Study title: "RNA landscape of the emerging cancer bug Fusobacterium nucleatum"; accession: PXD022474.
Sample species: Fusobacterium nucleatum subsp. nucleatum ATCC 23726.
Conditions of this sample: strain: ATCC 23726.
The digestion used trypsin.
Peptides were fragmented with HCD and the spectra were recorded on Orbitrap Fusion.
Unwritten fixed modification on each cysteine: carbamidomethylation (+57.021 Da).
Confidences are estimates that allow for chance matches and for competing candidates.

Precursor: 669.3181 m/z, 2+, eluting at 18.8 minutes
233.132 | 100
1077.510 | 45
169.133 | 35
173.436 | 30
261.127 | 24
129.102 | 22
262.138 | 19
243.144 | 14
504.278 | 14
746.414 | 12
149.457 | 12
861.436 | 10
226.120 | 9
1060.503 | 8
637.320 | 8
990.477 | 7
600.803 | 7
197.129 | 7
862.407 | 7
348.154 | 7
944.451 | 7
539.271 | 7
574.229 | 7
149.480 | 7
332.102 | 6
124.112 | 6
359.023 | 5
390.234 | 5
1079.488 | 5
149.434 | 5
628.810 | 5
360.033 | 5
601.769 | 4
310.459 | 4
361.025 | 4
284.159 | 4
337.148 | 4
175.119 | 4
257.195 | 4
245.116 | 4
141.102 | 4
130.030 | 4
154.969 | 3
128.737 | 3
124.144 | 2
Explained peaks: 197.129 [b_2-CH4SO] | 233.132 [a_2] | 243.144 [internal NK] | 245.116 [y_2-NH3] | 261.127 [b_2] | 262.138 [y_2] | 284.159 [b_3-CH4SO] | 348.154 [b_3] | 390.234 [y_3] | 504.278 [y_4] | 574.229 [b_5-H2O] | 637.320 [precursor-CH4SO²⁺] | 746.414 [y_6] | 861.436 [y_7] | 990.477 [y_8] | 1077.510 [y_9]
Putative IDs:
  M[Oxidation]ISEDLENKKD - secure, 99%
Modified residues: oxidation on M1 | Monoisotopic mass: 1336.6180 Da | Bonds covered: 7 of 10 | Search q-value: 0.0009 | Taxon: Fusobacterium nucleatum | Precursor neutral mass: 1336.622 Da | Residues the ladder does not order: M1-I2, L6-E7, K10-D11